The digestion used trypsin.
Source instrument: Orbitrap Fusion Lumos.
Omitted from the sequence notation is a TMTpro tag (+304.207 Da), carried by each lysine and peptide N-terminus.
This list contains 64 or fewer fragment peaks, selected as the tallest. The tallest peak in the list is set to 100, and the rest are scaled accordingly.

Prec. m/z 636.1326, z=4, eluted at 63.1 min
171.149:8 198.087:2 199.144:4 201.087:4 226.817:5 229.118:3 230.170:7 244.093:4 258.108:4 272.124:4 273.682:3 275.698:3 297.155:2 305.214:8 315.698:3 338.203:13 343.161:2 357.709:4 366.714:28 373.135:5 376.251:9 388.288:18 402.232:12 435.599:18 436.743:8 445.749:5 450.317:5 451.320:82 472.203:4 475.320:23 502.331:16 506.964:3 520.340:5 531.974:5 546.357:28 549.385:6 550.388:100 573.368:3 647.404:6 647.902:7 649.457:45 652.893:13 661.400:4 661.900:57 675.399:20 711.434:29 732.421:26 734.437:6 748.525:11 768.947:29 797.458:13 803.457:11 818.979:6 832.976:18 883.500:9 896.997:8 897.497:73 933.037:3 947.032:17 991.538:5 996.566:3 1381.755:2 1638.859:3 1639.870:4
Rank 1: AVAEGASKVDGAEVVVK
Probability correct: 0.99
Modifications: only the fixed ones
Formula: C94[13C]21H196N22[15N]6O34
Intensity explained: 77%
Cleavages seen: 15 of 16
Order not fixed by the main ion series: S7-K8
Annotated peaks:
550.388  y2
451.320  y1
897.497  b13++
661.900  b8++
649.457  y3
711.434  b9++
768.947  b10++
546.357  b3
732.421  b5
475.320  b2
675.399  b4
832.976  b12++
947.032  b14++
502.331  int. SK-H2O
652.893  b8-H2O++
797.458  b11++
803.457  b6
748.525  y4
376.251  b1
305.214  cleaved tag
171.149  int. VV-CO
734.437  int. SKVD
647.404  a4
373.135  int. DGAE
520.340  int. SK
201.087  int. AE
258.108  int. AEG
244.093  int. DGA
199.144  int. VV
272.124  int. VDG
996.566  b15++
229.118  int. EV
275.698  y2++
343.161  int. VDGA